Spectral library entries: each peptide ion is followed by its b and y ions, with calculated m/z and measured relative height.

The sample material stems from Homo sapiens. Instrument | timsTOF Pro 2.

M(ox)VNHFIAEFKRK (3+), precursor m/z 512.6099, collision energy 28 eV
(361.1540,4648) "b3"
(389.7321,2280) "y6(2+)"
(446.2742,6576) "y7(2+)"
(498.2129,2719) "b4"
(519.8083,3552) "y8(2+)"
(578.3773,3947) "y4"
(588.3378,5878) "y9(2+)"
(617.3079,1096) "b10(2+)"
(645.2814,2149) "b5"
(645.3593,9999) "y10(2+)"
(694.8935,1360) "y11(2+)"
(707.4199,2018) "y5"
(758.3654,395) "b6"
(778.4570,5746) "y6"
(829.4025,4384) "b7"
(891.5411,7280) "y7"
(958.4451,4912) "b8"
(1038.6095,1228) "y8"

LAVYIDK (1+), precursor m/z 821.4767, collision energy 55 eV
(262.1397,9999) "y2"
(284.1969,8110) "b3"
(375.2238,7778) "y3"
(447.2602,5668) "b4"
(538.2872,8778) "y4"
(637.3555,3999) "y5"
(708.3926,5224) "y6"

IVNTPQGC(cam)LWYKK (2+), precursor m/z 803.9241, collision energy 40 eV
(275.2078,5600) "y2"
(327.2027,9999) "b3"
(428.2504,5771) "b4"
(438.2711,6801) "y3"
(624.3504,4799) "y4"
(737.4344,2457) "y5"
(897.4651,2114) "y6"
(954.4866,3086) "y7"
(983.4979,2800) "b9"
(1082.5452,3601) "y8"
(1179.5979,7885) "y9"
(1280.6456,5258) "y10"
(1332.6405,3486) "b11"
(1394.6885,4458) "y11"

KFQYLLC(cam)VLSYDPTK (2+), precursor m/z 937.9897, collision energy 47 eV
(345.2133,9999) "y3"
(404.2292,3283) "b3"
(460.2402,2773) "y4"
(567.2925,4890) "b4"
(623.3035,6425) "y5"
(680.3766,7006) "b5"
(710.3356,3940) "y6"
(793.4607,7880) "b6"
(823.4196,8466) "y7"
(922.4880,5839) "y8"
(953.4913,3723) "b7"
(1052.5597,5034) "b8"
(1082.5187,4306) "y9"
(1165.6438,3357) "b9"
(1195.6028,4599) "y10"
(1308.6868,2335) "y11"
(1471.7501,2116) "y12"
(1599.8087,1752) "y13"

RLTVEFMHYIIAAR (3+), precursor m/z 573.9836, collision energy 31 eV
(317.1932,2126) "y3"
(422.2454,5458) "y7(2+)"
(430.2773,4138) "y4"
(470.3085,4770) "b4"
(507.7631,7299) "b8(2+)"
(543.3613,4023) "y5"
(561.2999,7182) "y9(2+)"
(589.2948,3447) "b9(2+)"
(599.3511,8852) "b5"
(706.4246,9999) "y6"
(737.8974,4482) "b12(2+)"
(746.4196,6493) "b6"
(843.4835,4194) "y7"
(877.4600,4885) "b7"
(974.5240,2585) "y8"
(1014.5189,3391) "b8"

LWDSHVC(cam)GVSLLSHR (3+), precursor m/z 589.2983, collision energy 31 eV
(312.1779,5087) "y2"
(399.2099,2990) "y3"
(512.2939,9999) "y4"
(527.7424,2990) "b9(2+)"
(564.3032,4743) "y10(2+)"
(571.2584,2990) "b10(2+)"
(625.3780,5683) "y5"
(627.8004,3503) "b11(2+)"
(639.2885,5854) "b5"
(676.3486,6796) "y12(2+)"
(712.4100,2179) "y6"
(733.8621,4357) "y13(2+)"
(811.4785,4060) "y7"
(826.9017,2392) "y14(2+)"
(868.4999,2863) "y8"
(898.3876,2435) "b7"
(955.4091,4101) "b8"
(1028.5305,1452) "y9"
(1054.4774,3462) "b9"
(1127.5990,2008) "y10"
(1141.5095,2522) "b10"

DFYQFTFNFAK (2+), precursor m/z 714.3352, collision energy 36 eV
(554.2245,4650) "b4"
(626.3297,4841) "y5"
(727.3774,9999) "y6"
(874.4457,9682) "y7"
(1002.5043,4968) "y8"
(1165.5676,5097) "y9"